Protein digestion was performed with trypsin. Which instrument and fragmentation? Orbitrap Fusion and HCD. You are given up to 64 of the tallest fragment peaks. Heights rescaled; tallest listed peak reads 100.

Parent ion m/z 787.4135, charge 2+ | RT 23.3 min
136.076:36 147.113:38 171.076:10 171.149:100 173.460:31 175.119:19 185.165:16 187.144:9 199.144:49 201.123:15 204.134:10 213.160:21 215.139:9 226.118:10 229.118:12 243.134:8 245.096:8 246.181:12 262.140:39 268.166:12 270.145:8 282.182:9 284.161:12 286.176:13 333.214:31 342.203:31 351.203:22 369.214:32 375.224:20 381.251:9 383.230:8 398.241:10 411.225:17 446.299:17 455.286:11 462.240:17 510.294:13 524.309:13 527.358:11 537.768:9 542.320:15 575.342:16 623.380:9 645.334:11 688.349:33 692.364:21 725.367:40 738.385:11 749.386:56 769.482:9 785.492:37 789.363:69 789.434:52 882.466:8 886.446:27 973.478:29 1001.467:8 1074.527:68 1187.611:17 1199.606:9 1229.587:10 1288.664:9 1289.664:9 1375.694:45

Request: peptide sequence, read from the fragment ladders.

For the precursor at m/z 787.4135 in charge state 2+, the neutral mass is 1572.812 Da.

y ladder, starting at 19.018 for water plus a proton, read from the C-terminus:
y1 147.113: +128.095 = K
y2 262.140: +115.027 = D
y3 375.224: +113.084 = L/I
y ion 692.364: +317.140 = residues not identified by this step
y ion 749.386: +57.022 = G
y ion 886.446: +137.060 = H
y ion 973.478: +87.032 = S
y ion 1074.527: +101.049 = T
y ion 1187.611: +113.084 = L/I
y ion 1288.664: +101.053 = T
y ion 1375.694: +87.030 = S
MH+ exceeds the last y ion by 198.13, corresponding to a mass that would fit V + V

b ladder (N-terminus first), start = proton (1.007):
b2 199.144: +198.137 = a mass that would fit V + V
b3 286.176: +87.032 = S
b ion 882.466: +596.290 = residues not identified by this step
b ion 1199.606: +317.140 = residues not identified by this step
Going from the last b ion to the whole peptide (MH+ minus water): 356.20 = residues not identified by this step

Putting the steps together: {198.137}STLTSHG{317.140}LDK. This is not a full sequence. L is written for L/I.

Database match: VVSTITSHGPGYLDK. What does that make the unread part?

The gap of 198.137 is VV, calculated 198.137.
The gap of 317.140 is PGY, calculated 317.138.
The peptide's calculated mass is 1572.815 Da.

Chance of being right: 99%
Annotation: 171.15 is a2, 1074.53 is y10, 749.39 is y7, 199.14 is b2, 1375.69 is y13, 262.14 is y2, 147.11 is y1, 136.08 is Imm-Y, 688.35 is y13++, 369.21 is b4-H2O, 973.48 is y9, 886.45 is y8, 692.36 is y6, 375.22 is y3, 1187.61 is y11, 201.12 is int. LD-CO, 286.18 is b3, 229.12 is int. LD, 268.17 is b3-H2O, 1199.61 is b12, 1289.66 is y12 isotope, 187.14 is int. TI-CO, 215.14 is int. TI, 1288.66 is y12, 537.77 is y10++, 882.47 is b9